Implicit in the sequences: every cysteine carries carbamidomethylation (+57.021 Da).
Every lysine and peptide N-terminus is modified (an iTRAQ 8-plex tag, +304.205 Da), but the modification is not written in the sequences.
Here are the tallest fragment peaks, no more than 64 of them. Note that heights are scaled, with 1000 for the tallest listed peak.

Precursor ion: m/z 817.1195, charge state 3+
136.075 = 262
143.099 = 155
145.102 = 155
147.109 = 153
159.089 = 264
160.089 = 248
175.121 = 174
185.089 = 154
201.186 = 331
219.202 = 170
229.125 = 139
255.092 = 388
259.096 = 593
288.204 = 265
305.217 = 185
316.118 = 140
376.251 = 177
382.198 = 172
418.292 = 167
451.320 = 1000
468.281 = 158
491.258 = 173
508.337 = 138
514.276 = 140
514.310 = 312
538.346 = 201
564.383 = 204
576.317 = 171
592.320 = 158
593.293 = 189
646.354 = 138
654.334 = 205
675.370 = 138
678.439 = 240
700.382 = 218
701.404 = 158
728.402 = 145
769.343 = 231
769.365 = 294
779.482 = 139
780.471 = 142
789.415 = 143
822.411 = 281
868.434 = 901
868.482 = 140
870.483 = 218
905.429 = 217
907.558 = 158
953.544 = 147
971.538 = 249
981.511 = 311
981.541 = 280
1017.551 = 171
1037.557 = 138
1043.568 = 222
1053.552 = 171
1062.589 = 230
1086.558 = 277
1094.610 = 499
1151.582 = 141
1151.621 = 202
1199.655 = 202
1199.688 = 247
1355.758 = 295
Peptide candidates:
- YADDVIIGVLDTGIWPELR: very high, 99%
Precursor error: +6.5 ppm; Explained intensity: 31%; Cleavages seen: 14 of 18; Precursor neutral mass: 2448.337 Da; Peptide ends: one end was not made by the enzyme; Stretches of unproven order: A2-D3, G13-I14, W15-E17
Peak annotations: y1 (175.121) | y2 (288.204) | y5 (700.382) | y7 (870.483) | y8 (971.538) | y9 (1086.558) | y10 (1199.655) | y12 (1355.758) | b1 (468.281) | b3 (654.334) | b4 (769.365) | b5 (868.434) | b6 (981.511) | b7 (1094.610) | b8 (1151.621) | Imm-Y (136.075)

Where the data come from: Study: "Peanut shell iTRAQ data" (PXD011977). Biological source: Arachis hypogaea. The sample: run type: fraction series; material: shell; extract: high-pH reversed-phase peptide fraction; itraq channels: mixed treatment conditions. Digest: trypsin. Source instrument: TripleTOF 5600.